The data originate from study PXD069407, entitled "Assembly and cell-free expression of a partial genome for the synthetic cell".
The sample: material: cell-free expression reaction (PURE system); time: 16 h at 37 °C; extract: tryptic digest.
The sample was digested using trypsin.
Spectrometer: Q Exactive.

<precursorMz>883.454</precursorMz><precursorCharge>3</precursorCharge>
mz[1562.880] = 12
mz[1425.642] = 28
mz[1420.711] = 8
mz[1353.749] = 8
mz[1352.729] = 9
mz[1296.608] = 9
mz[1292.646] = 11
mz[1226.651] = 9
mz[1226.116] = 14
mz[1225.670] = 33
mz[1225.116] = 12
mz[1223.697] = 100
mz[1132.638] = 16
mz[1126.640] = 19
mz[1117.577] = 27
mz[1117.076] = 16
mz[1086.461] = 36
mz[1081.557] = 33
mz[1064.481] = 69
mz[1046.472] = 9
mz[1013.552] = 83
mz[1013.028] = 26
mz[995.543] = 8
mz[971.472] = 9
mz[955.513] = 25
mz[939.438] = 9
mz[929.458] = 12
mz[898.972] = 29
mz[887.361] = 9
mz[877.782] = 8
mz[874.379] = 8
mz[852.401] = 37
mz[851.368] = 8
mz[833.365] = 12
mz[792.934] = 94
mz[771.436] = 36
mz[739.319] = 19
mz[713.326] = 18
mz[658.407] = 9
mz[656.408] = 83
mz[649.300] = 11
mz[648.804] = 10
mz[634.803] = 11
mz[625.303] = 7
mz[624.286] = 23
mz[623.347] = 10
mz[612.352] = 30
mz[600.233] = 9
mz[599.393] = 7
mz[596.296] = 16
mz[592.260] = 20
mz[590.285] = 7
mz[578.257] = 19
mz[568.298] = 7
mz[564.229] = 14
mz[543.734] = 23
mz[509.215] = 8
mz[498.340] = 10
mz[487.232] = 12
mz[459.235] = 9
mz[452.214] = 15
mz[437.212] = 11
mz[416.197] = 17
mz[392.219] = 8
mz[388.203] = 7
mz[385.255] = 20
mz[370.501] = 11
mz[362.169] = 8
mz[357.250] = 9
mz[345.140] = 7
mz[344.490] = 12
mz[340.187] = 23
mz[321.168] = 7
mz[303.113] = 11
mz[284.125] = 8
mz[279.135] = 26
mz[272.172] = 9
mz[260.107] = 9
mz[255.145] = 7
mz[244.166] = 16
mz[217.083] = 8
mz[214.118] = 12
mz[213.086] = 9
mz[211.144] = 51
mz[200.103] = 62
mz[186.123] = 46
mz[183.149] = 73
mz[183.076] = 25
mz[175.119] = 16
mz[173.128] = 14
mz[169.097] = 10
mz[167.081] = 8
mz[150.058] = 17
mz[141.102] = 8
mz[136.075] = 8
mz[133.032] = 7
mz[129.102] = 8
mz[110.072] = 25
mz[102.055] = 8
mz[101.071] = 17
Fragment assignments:
imm Q 101.071
imm E 102.055
imm H 110.072
y1 175.119
b2-NH3 183.076
internal LP-CO 183.149
b2 200.103
internal LP 211.144
y2-NH3 255.145
y2 272.172
b3 303.113
internal PLE 340.187
y3 385.255
a4 388.203
b4 416.197
internal LAHD 437.212
a5 459.235
b5 487.232
y4 498.340
b10(2+) 543.734
internal PLEID 568.298
b11(2+) 592.260
a6 596.296
y5 599.393
y11(2+) 612.352
b6 624.286
b12(2+) 648.804
b12(2+) M+1 649.300
y6 656.408
b13(2+) 713.326
b7 739.319
y7 771.436
b8 852.401
parent-NH3(3+) 877.782
y16(2+) 898.972
y17(2+) 955.513
y9-H2O 995.543
y18(2+) 1013.028
y9 1013.552
y19(2+) 1081.557
b10 1086.461
y20(2+) 1117.076
y20(2+) M+1 1117.577
y10 1126.640
y11 1223.697
y22(2+) 1225.116
b12 1296.608
y12 1352.729
b13 1425.642
y14 1562.880
Ranking:
#1 AQCLAHDLPDPLEPLEIDGTLLPR + a sodium ion in place of a proton (+21.982 Da) (site open) 90%
Protein: Glycerol-3-phosphate acyltransferase (plsB, P58130) | Protein positions: 58-81 | Measured neutral mass: 2647.340 Da